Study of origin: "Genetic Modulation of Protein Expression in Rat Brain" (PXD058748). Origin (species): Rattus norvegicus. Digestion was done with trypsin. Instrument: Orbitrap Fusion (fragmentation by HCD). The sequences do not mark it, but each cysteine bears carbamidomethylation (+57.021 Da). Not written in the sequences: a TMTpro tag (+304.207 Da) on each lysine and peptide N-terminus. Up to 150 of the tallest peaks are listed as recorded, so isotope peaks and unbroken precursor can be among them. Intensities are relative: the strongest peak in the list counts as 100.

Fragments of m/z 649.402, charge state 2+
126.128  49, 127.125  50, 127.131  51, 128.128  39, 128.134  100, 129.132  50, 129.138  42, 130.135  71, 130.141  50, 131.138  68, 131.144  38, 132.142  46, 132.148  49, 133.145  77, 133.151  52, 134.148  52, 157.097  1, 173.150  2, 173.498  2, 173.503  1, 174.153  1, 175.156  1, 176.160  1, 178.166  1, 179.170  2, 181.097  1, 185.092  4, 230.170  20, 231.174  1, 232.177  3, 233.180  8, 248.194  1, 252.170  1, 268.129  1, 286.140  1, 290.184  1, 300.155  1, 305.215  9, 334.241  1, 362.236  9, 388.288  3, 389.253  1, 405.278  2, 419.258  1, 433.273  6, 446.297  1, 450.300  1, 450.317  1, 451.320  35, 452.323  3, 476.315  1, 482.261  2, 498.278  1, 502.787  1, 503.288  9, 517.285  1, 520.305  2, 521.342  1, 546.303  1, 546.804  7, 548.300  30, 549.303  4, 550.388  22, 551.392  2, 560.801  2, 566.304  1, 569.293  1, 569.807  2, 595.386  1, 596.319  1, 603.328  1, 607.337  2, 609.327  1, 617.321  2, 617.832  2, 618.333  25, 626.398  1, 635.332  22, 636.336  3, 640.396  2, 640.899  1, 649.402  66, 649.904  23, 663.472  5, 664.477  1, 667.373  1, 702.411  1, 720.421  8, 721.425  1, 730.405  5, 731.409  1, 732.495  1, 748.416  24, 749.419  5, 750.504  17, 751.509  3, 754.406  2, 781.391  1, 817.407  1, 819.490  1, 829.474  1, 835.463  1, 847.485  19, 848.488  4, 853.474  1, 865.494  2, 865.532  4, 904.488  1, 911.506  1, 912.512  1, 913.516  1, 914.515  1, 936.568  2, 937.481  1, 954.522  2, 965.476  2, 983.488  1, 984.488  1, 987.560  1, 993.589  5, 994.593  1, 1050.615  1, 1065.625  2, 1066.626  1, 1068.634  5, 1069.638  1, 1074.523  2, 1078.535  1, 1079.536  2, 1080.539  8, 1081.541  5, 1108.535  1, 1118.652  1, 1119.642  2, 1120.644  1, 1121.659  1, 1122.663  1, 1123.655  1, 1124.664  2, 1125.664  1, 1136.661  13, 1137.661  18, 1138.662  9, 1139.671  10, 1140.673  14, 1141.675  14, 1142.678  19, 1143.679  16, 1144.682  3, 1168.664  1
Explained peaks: 451.320 is y1 +K; 550.388 is y2 +V; 663.472 is y3 +I; 750.504 is y4 +S; 865.532 is y5 +D; 936.568 is y6 +A; 362.236 is b1 +G; 433.273 is b2 +A; 548.300 is b3 +D; 635.332 is b4 +S; 748.416 is b5 +I; 847.485 is b6 +V; 732.495 is y4-18; 617.321 is b4-18; 730.405 is b5-18; 829.474 is b6-18; 334.241 is a1; 405.278 is a2; 520.305 is a3; 607.337 is a4; 720.421 is a5; 819.490 is a6; 640.396 is precursor-18^2+; 649.402 is precursor^2+; 305.215 is whole tag; 126.128 is reporter; 127.125 is reporter; 127.131 is reporter; 128.128 is reporter; 128.134 is reporter; 129.132 is reporter; 129.138 is reporter; 130.135 is reporter; 130.141 is reporter; 131.138 is reporter; 131.144 is reporter; 132.142 is reporter; 132.148 is reporter; 133.145 is reporter; 133.151 is reporter; 134.148 is reporter; 452.323 is y1 isotope; 549.303 is b3 isotope; 551.392 is y2 isotope; 636.336 is b4 isotope; 640.899 is precursor-18^2+ isotope; 649.904 is precursor^2+ isotope; 664.477 is y3 isotope; 721.425 is a5 isotope; 731.409 is b5-18 isotope; 749.419 is b5 isotope; 751.509 is y4 isotope; 848.488 is b6 isotope
Putative peptide: GADSIVK 99%
Modifications: only the fixed ones | Theoretical neutral mass: 1296.7898 Da | Intensity explained: 80% | Bond coverage: 6 of 6 | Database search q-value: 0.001 | Protein's organism: Rattus norvegicus | Neutral mass: 1296.789 Da | Order not fixed by the main ion series: none